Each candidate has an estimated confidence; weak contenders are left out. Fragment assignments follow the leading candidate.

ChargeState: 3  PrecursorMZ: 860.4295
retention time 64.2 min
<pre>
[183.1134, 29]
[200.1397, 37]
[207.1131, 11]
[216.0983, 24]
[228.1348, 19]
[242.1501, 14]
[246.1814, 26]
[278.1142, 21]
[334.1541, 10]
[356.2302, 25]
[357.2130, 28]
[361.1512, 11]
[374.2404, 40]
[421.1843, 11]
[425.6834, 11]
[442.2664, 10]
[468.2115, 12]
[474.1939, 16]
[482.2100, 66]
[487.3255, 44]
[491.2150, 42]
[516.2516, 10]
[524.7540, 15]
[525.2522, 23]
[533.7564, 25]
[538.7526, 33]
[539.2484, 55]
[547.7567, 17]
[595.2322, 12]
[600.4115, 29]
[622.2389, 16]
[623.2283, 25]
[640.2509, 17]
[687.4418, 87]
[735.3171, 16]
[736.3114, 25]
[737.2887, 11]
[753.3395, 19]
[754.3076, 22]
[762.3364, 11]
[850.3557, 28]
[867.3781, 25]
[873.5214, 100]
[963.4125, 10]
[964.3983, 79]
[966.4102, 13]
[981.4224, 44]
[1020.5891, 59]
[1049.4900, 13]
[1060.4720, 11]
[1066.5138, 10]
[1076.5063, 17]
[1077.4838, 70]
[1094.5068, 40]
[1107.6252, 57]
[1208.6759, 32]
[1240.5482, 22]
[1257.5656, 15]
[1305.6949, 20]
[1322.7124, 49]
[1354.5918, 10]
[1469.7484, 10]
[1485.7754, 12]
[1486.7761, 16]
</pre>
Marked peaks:
* 246.1814 = y2
* 374.2404 = y3
* 487.3255 = y4
* 600.4115 = y5
* 687.4418 = y6
* 873.5214 = y7
* 1020.5891 = y8
* 1107.6252 = y9
* 1208.6759 = y10
* 1322.7124 = y11
* 1485.7754 = y12
* 228.1348 = b2
* 640.2509 = b5
* 753.3395 = b6
* 867.3781 = b7
* 981.4224 = b8
* 491.2150 = b8^2+
* 1094.5068 = b9
* 547.7567 = b9^2+
* 1257.5656 = b10
* 356.2302 = y3-H2O
* 357.2130 = y3-NH3
* 1305.6949 = y11-NH3
* 622.2389 = b5-H2O
* 623.2283 = b5-NH3
* 736.3114 = b6-NH3
* 850.3557 = b7-NH3
* 425.6834 = b7-NH3^2+
* 963.4125 = b8-H2O
* 964.3983 = b8-NH3
* 482.2100 = b8-H2O^2+
* 1077.4838 = b9-NH3
* 538.7526 = b9-H2O^2+
* 539.2484 = b9-NH3^2+
* 1240.5482 = b10-NH3
* 1354.5918 = b11-NH3
* 200.1397 = a2
* 1066.5138 = a9
* 216.0983 = NT internal
* 242.1501 = IQ internal
* 278.1142 = YN internal
* 334.1541 = FW internal
* 421.1843 = SFW internal
* 442.2664 = SLIQ internal
* 1486.7761 = y12 isotope
Interpretation: QVDC(cam)HINNLYNTSFWSLIQVK - very strong
Calculated monoisotopic mass: 2578.2638 Da
Mass error: +1.1 ppm
Share of listed intensity explained: 83%
Bonds covered: 16 of 20
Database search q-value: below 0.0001
Precursor neutral mass: 2578.267 Da
Residues whose order the peaks leave open: Q1-V2, D3-H5, V20-K21

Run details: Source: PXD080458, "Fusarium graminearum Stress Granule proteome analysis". The sample is from Fusarium graminearum. The sample: extract: stress granule-enriched fraction. The proteins underwent trypsin digestion. Analysis was carried out on Q Exactive.